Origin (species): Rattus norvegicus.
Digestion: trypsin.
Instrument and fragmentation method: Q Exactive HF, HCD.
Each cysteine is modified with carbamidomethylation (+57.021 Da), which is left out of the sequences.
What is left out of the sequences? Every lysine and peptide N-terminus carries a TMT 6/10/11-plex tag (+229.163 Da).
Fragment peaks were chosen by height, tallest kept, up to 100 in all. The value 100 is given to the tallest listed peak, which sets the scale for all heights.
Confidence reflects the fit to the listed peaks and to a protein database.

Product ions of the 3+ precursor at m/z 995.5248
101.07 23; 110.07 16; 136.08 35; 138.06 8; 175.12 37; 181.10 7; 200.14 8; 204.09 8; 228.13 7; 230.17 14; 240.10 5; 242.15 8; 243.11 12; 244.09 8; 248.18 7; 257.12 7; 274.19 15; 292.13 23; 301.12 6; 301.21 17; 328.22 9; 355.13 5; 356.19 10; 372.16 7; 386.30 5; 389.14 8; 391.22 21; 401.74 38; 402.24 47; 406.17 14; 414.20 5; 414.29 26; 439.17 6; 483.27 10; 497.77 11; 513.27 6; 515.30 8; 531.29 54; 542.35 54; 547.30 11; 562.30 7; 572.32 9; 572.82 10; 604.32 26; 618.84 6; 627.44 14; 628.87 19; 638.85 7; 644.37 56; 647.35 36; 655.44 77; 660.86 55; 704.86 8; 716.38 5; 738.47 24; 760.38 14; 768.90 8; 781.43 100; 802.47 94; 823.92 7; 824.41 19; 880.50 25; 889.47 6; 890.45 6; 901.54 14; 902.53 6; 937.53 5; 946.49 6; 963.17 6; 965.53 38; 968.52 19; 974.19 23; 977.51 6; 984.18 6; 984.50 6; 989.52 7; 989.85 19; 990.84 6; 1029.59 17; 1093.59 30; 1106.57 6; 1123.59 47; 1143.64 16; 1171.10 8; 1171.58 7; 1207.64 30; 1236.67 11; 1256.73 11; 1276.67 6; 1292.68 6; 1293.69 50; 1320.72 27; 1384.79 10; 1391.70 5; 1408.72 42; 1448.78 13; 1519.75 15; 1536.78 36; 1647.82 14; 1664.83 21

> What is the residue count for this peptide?
The peptide is 23 residues long.

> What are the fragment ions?
101.07 (imm Q), 110.07 (imm H), 136.08 (imm Y), 175.12 (y1+), 200.14 (internal NL-CO), 228.13 (internal NL), 230.17 (whole tag), 242.15 (internal IQ), 243.11 (internal QN), 244.09 (internal QD), 257.12 (internal QQ), 274.19 (y2+), 292.13 (internal YQ), 301.12 (internal QDG), 301.21 (b1+), 356.19 (internal QNL), 386.30 (a2+), 391.22 (y6++), 402.24 (y3+), 406.17 (internal YQN), 414.20 (internal QDGL), 414.29 (b2+), 439.17 (internal M(+15.99)YQ), 497.77 (y8++), 531.29 (y4+), 542.35 (b3+), 562.30 (y9++), 618.84 (y10++), 627.44 (a4+), 644.37 (y5+), 647.35 (y11++), 655.44 (b4+), 704.86 (y12++), 738.47 (b5-CH4SO+), 760.38 (y13-NH3++), 768.90 (y13++), 781.43 (y6+), 802.47 (b5+), 823.92 (y14-H2O++), 824.41 (y14-NH3++), 880.50 (y7+), 889.47 (y15++), 901.54 (b6-CH4SO+), 946.49 (y16++), 965.53 (b6+), 974.19 (prec-CH4SO+++), 989.52 (prec-H2O+++), 989.85 (prec-NH3+++), 1029.59 (b7-CH4SO+), 1093.59 (b7+), 1106.57 (y9-NH3+), 1123.59 (y9+), 1143.64 (b8-CH4SO+), 1171.10 (b18++), 1207.64 (b8+), 1236.67 (y10+), 1256.73 (b9-CH4SO+), 1276.67 (y11-NH3+), 1293.69 (y11+), 1320.72 (b9+), 1384.79 (b10-CH4SO+), 1391.70 (y12-NH3+), 1408.72 (y12+), 1448.78 (b10+), 1519.75 (y13-NH3+), 1536.78 (y13+), 1647.82 (y14-NH3+), 1664.83 (y14+)

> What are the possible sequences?
AIQIM(+15.99)YQNLQQDGLENVHLEQVR
Conf.: very strong